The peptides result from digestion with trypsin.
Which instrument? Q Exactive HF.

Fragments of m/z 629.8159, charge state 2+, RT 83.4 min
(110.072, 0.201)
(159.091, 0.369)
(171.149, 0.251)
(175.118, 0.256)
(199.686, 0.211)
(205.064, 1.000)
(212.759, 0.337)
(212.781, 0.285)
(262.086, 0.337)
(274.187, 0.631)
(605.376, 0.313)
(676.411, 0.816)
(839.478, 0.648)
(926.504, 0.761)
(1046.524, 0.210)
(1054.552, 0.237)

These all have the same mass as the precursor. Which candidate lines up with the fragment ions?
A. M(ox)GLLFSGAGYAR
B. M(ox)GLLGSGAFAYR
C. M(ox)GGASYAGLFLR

C, that is, M(ox)GGASYAGLFLR. The number of matched b and y ions is 3 for A, 3 for B and 8 for C.

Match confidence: 99%
Fragment ions:
* 175.12 = y1
* 205.06 = b2
* 262.09 = b3
* 605.38 = y5
* 676.41 = y6
* 839.48 = y7
* 926.50 = y8
* 1054.55 = y10